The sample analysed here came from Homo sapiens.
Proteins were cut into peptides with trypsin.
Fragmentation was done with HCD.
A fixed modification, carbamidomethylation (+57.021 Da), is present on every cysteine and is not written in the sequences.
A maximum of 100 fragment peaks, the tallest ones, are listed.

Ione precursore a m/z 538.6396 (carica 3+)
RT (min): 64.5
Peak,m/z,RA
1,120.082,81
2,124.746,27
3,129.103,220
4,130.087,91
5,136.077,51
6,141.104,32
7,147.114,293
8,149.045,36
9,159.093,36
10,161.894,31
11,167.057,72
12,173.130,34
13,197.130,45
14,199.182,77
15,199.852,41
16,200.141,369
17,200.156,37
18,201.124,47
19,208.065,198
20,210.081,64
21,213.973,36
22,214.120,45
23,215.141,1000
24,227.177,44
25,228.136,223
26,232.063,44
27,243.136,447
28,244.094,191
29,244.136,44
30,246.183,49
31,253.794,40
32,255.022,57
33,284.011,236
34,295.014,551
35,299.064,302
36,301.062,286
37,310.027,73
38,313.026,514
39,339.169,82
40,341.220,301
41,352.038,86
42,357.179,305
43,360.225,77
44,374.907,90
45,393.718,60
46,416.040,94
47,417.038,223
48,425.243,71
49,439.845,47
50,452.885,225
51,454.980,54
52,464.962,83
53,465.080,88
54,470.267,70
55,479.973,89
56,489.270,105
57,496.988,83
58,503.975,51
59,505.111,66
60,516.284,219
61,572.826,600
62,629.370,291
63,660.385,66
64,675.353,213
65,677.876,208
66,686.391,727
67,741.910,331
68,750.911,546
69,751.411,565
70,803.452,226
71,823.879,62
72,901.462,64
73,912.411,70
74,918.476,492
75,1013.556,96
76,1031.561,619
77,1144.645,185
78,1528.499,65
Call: LENLLLDKWENVK (0.99)
Modified residues: none | Chemical formula: C74H120N18O22 | Mass error: +9.0 ppm | Cleavages seen: 12 of 12 | Taxon: Homo sapiens
Peak identities: 129.103 y1-H2O, 130.087 y1-NH3, 147.114 y1, 159.093 immonium W, 199.182 LL-CO internal, 200.141 NL-CO internal, 214.120 NV internal, 215.141 a2, 227.177 LL internal, 228.136 NL internal, 243.136 b2, 244.094 EN internal, 246.183 y2, 339.169 b3-H2O, 341.220 NLL internal, 357.179 b3, 360.225 y3, 393.718 y6-NH3^2, 470.267 b4, 489.270 y4, 516.284 y8^2, 572.826 y9^2, 629.370 y10^2, 675.353 y5, 677.876 y11-NH3^2, 686.391 y11^2, 741.910 y12-H2O^2, 750.911 y12^2, 751.411 y12^2 13C, 803.452 y6, 918.476 y7, 1013.556 y8-H2O, 1031.561 y8, 1144.645 y9